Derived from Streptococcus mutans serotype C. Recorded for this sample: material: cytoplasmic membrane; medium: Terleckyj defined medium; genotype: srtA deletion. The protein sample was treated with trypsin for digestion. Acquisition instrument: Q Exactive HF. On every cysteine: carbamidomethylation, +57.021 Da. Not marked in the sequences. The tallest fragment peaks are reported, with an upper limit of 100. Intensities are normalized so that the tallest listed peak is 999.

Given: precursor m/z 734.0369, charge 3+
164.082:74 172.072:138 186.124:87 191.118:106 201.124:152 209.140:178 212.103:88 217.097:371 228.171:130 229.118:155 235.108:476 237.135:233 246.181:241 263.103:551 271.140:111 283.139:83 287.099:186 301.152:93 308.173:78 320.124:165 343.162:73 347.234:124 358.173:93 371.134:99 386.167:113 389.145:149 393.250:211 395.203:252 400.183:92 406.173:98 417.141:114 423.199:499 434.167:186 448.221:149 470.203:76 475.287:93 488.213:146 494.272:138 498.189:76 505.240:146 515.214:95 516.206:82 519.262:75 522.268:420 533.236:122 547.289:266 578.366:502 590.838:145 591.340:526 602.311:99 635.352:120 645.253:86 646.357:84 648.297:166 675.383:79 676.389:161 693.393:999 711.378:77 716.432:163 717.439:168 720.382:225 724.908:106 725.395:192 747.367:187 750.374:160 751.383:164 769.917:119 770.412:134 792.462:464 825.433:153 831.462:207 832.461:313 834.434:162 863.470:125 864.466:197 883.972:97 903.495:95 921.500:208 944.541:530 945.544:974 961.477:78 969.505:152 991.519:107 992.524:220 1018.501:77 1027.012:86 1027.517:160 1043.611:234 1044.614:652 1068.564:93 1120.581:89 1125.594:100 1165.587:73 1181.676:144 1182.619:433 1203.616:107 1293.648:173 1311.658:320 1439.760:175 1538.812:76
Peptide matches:
1. FDGNVEVKEGGFEVN(deam)GKFVK (99%)
Modifications: deamidation on N15; Monoisotopic mass: 2199.0848 Da; Mass error: +1.8 ppm; Explained intensity: 44%; Bond coverage: 17 of 19; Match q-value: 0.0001; Organism: Streptococcus mutans; Measured neutral mass: 2199.089 Da
Peak annotations:
mz,ion
228.171,y2-H2O
235.108,a2
246.181,y2
263.103,b2
271.140,int. GNV
287.099,int. DGN
301.152,int. N(deam)GK
320.124,b3
343.162,int. NVE
386.167,int. DGNV
393.250,y3
400.183,int. GNVE
406.173,a4
417.141,b4-NH3
434.167,b4
448.221,int. N(deam)GKF
505.240,a5
516.206,b5-NH3
533.236,b5
578.366,y5
645.253,b6-NH3
693.393,y6
711.378,y13-H2O++
720.382,y13++
769.917,y14++
770.412,y14++ 13C
792.462,y7
825.433,y15-H2O++
834.434,y15++
883.972,y16++
903.495,y8-H2O
921.500,y8
969.505,y18++
1027.012,y19++
1027.517,y19++ 13C
1068.564,y9
1125.594,y10
1165.587,y11-NH3
1182.619,y11
1293.648,y12-H2O
1311.658,y12
1439.760,y13
1538.812,y14